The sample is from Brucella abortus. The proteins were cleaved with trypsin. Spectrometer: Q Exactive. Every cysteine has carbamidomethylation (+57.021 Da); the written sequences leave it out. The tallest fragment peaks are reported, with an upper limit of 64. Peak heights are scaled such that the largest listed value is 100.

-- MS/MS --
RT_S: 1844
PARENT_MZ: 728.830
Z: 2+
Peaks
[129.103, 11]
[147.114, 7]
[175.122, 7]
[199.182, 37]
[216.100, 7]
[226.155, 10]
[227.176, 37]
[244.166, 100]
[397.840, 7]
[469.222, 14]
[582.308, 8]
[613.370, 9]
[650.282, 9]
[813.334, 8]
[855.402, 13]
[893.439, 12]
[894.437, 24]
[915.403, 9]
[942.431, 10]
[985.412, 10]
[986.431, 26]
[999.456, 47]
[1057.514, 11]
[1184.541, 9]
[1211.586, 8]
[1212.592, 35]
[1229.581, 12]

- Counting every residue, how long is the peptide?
  The peptide has 14 residues.

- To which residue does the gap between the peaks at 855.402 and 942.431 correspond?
  Observed 87.029, residue mass 87.032, matched to serine (S).

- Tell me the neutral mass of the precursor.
  Neutral mass = 2 × (m/z − 1.00728) = 1455.645 Da.

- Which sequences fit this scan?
  TNGGQGSSADIYMR [almost certain]

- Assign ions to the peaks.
  y1+ +R = 175.122, y3+ +YM = 469.222, y4+ +I = 582.308, y7+ +SAD = 855.402, y8+ +S = 942.431, y9+ +G = 999.456, y11+ +GQ = 1184.541, b2+ +TN = 216.100

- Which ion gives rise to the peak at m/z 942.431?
  m/z 942.431 is labelled y8+, which refers to the last 8 residues (SSADIYMR), charge 1+.

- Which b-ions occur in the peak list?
  b2.

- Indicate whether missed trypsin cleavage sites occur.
  The peptide contains none.